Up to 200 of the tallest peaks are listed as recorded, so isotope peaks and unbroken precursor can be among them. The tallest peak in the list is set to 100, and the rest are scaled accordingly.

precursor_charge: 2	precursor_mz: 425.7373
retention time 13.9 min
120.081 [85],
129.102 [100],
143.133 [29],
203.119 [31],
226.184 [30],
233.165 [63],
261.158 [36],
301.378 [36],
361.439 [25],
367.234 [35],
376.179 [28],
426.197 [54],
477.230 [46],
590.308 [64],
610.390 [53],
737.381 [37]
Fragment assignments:
| m/z | ion |
|---|---|
| 120.081 | immonium F |
| 129.102 | y1-H2O |
| 233.165 | a2 |
| 261.158 | b2 |
| 376.179 | y4 |
| 477.230 | y5 |
| 590.308 | b5 |
| 737.381 | y7 |
Best hit: IFITN(+0.98)GGK 80%
Observed mass: 849.460 Da

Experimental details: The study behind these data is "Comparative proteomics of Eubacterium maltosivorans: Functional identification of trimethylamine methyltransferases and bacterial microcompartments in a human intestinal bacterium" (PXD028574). Source species: Eubacterium maltosivorans. Conditions of this sample: material: cells; medium: basal medium with 2.5 g/L peptone and 2.5 g/L yeast extract; treatment: carnitine; dose: 20 mM; time: late exponential phase. The sample was digested using trypsin. Tandem mass spectra were obtained on Orbitrap Exploris 480 by means of HCD fragmentation.